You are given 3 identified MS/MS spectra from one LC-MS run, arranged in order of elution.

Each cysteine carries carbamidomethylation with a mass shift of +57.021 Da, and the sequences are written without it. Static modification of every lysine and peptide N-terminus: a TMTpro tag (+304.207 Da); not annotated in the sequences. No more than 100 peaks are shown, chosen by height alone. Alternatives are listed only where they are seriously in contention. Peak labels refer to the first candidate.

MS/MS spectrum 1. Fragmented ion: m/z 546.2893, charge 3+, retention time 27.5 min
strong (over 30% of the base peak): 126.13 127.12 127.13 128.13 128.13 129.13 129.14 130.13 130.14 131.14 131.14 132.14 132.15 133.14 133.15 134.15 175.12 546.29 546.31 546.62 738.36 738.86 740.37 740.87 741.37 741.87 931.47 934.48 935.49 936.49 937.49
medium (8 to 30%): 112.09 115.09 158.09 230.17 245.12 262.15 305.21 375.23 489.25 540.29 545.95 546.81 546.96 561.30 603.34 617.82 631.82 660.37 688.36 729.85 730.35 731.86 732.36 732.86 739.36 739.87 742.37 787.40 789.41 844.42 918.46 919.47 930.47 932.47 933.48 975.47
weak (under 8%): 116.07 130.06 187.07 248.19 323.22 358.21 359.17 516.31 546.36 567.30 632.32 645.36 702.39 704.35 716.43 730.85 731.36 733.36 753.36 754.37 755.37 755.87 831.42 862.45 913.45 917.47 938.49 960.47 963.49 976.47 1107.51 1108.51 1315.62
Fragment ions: 175.12 y1 +R; 262.15 y2 +S; 375.23 y3 +L; 561.30 y5 +GE; 660.37 y6 +V; 789.41 y7 +E; 918.46 y8 +E; 975.47 y9 +G; 489.25 b7(2+); 567.30 b9(2+) +VG; 631.82 b10(2+) +E; 688.36 b11(2+) +L; 158.09 y1-NH3; 245.12 y2-NH3; 358.21 y3-NH3; 645.36 b4-NH3; 702.39 b5-NH3; 831.42 b6-NH3; 960.47 b7-NH3; 540.29 precursor-H2O(3+); 546.29 precursor(3+); 112.09 immonium R-NH3; 305.21 whole tag; 126.13 reporter ion; 127.12 reporter ion; 127.13 reporter ion; 128.13 reporter ion; 128.13 reporter ion; 129.13 reporter ion; 129.14 reporter ion; 130.13 reporter ion; 130.14 reporter ion; 131.14 reporter ion; 131.14 reporter ion; 132.14 reporter ion; 132.15 reporter ion; 133.14 reporter ion; 133.15 reporter ion; 134.15 reporter ion; 546.62 precursor(3+) iso1; 546.96 precursor(3+) iso2; 632.32 b10(2+) iso1; 976.47 y9 iso1
Peptide matches:
- GGSRGEEVGELSR [near certain]

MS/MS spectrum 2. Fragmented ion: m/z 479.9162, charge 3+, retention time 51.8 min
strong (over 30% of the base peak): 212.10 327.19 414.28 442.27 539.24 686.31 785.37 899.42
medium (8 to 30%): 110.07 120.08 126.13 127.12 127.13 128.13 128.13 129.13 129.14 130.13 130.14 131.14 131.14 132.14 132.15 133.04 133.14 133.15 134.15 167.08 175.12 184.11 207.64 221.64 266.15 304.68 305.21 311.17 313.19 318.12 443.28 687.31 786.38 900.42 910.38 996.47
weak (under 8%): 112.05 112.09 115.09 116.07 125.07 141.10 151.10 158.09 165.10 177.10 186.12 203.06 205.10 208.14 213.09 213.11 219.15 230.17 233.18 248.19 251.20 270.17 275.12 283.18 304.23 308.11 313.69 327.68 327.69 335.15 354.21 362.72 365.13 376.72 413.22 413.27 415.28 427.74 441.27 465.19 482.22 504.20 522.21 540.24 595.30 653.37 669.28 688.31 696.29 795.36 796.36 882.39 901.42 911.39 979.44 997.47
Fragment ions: 175.12 y1 +R; 335.15 y2 +C; 482.22 y3 +F; 539.24 y4 +G; 686.31 y5 +F; 785.37 y6 +V; 899.42 y7 +N; 996.47 y8 +P; 442.27 b1 +H; 221.64 b1(2+); 270.17 b2(2+) +P; 653.37 b3 +N; 327.19 b3(2+); 376.72 b4(2+) +V; 158.09 y1-NH3; 318.12 y2-NH3; 465.19 y3-NH3; 522.21 y4-NH3; 669.28 y5-NH3; 882.39 y7-NH3; 979.44 y8-NH3; 414.28 a1; 177.10 internal-FG-CO; 184.11 internal-PN-CO; 205.10 internal-FG; 212.10 internal-PN; 308.11 internal-FC; 311.17 internal-PNV; 365.13 internal-GFC; 110.07 immonium H; 112.09 immonium R-NH3; 120.08 immonium F; 133.04 immonium C(cam); 305.21 whole tag; 126.13 reporter ion; 127.12 reporter ion; 127.13 reporter ion; 128.13 reporter ion; 128.13 reporter ion; 129.13 reporter ion; 129.14 reporter ion; 130.13 reporter ion; 130.14 reporter ion; 131.14 reporter ion; 131.14 reporter ion; 132.14 reporter ion; 132.15 reporter ion; 133.14 reporter ion; 133.15 reporter ion; 134.15 reporter ion; 213.11 internal-PN iso1; 327.69 b3(2+) iso1; 415.28 a1 iso1; 443.28 b1 iso1; 540.24 y4 iso1; 687.31 y5 iso1; 688.31 y5 iso2; 786.38 y6 iso1; 900.42 y7 iso1; 901.42 y7 iso2; 997.47 y8 iso1
Peptide matches:
- HPNVFGFCR [near certain]

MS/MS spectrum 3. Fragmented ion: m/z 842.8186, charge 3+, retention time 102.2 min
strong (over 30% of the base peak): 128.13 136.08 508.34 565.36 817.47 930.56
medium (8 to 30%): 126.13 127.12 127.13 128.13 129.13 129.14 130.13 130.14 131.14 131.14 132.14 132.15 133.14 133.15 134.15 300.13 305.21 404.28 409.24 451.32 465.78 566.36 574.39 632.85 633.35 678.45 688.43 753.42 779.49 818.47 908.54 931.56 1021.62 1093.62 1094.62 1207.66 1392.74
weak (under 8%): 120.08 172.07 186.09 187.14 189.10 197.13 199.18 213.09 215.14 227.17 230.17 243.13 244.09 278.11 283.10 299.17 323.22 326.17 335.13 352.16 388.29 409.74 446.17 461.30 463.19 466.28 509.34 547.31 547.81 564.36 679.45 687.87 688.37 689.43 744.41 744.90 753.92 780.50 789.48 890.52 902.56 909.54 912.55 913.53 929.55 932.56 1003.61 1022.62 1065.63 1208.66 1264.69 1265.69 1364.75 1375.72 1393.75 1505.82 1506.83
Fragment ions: 451.32 y1 +K; 508.34 y2 +G; 565.36 y3 +G; 678.45 y4 +I; 779.49 y5 +T; 908.54 y6 +E; 1021.62 y7 +L; 404.28 b1 +V; 461.30 b2 +G; 574.39 b3 +L; 688.43 b4 +N; 817.47 b5 +E; 930.56 b6 +L; 1093.62 b7 +Y; 1207.66 b8 +N; 1264.69 b9 +G; 1392.74 b10 +Q; 1505.82 b11 +I; 890.52 y6-H2O; 1003.61 y7-H2O; 912.55 b6-H2O; 913.53 b6-NH3; 1375.72 b10-NH3; 789.48 a5; 902.56 a6; 1065.63 a7; 1364.75 a10; 172.07 internal-NG; 186.09 internal-GQ; 187.14 internal-TI-CO; 197.13 internal-TI-H2O; 199.18 internal-IL-CO; 215.14 internal-TI; 227.17 internal-IL; 243.13 internal-EL; 244.09 internal-NE; 278.11 internal-YN; 299.17 internal-GQI; 300.13 internal-NGQ; 335.13 internal-YNG; 463.19 internal-YNGQ; 136.08 immonium Y; 305.21 whole tag; 126.13 reporter ion; 127.12 reporter ion; 127.13 reporter ion; 128.13 reporter ion; 128.13 reporter ion; 129.13 reporter ion; 129.14 reporter ion; 130.13 reporter ion; 130.14 reporter ion; 131.14 reporter ion; 131.14 reporter ion; 132.14 reporter ion; 132.15 reporter ion; 133.14 reporter ion; 133.15 reporter ion; 134.15 reporter ion; 509.34 y2 iso1; 566.36 y3 iso1; 679.45 y4 iso1; 689.43 b4 iso1; 780.50 y5 iso1; 818.47 b5 iso1; 909.54 y6 iso1; 931.56 b6 iso1; 932.56 b6 iso2; 1022.62 y7 iso1; 1094.62 b7 iso1; 1208.66 b8 iso1; 1265.69 b9 iso1; 1393.75 b10 iso1; 1506.83 b11 iso1
Peptide matches:
- VGLNELYNGQILETIGGK [near certain]

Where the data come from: The specimen is from Homo sapiens. The protein sample was treated with trypsin for digestion. These are HCD spectra acquired on Orbitrap Exploris 480.